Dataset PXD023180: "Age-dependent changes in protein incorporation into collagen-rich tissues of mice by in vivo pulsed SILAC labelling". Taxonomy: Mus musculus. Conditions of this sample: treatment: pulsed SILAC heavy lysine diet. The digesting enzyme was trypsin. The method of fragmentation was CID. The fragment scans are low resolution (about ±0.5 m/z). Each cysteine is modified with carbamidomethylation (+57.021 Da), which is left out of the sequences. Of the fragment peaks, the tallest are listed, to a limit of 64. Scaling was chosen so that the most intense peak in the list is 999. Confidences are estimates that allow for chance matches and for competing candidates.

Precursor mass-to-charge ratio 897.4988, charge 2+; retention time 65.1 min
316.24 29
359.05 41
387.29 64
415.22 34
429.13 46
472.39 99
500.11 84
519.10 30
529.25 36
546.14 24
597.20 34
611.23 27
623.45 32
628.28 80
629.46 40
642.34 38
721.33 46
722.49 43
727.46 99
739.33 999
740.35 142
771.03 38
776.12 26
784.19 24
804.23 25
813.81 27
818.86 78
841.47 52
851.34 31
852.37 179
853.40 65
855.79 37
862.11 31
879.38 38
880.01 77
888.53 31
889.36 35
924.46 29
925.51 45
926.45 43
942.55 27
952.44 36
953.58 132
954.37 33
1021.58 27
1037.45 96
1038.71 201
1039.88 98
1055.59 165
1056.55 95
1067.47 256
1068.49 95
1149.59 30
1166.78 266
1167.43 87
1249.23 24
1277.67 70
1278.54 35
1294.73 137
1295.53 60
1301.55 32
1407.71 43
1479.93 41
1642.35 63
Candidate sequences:
* APFALQVNTLPLNFDK[Label:13C(6)]	99%
Mods: a heavy SILAC label on K16; Elemental formula: C78[13C]6H130N20O23; Theoretical neutral mass: 1792.9819 Da; Share of listed intensity explained: 79%; Bond coverage: 12 of 15; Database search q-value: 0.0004; Source protein: Pregnancy zone protein (Pzp, Q61838); Taxon: Mus musculus; Order not fixed by the main ion series: P2-F3, F14-K16
Explained peaks:
316.24  b3
387.29  b4
415.22  y3
472.39  a5
500.11  b5
529.25  y4
611.23  b6-NH3
628.28  b6
629.46  b6 M+1
642.34  y5
721.33  y6-H2O
727.46  b7
739.33  y6
740.35  y6 M+1
841.47  b8
852.37  y7
853.40  y7 M+1
862.11  y15²⁺
888.53  precursor-H2O²⁺
924.46  b9-H2O
925.51  b9-NH3
942.55  b9
953.58  y8
1037.45  b10-H2O
1038.71  b10-NH3
1039.88  b10-NH3 M+1
1055.59  b10
1056.55  b10 M+1
1067.47  y9
1068.49  y9 M+1
1149.59  y10-NH3
1166.78  y10
1277.67  y11-NH3
1278.54  y11-NH3 M+1
1294.73  y11
1295.53  y11 M+1
1407.71  y12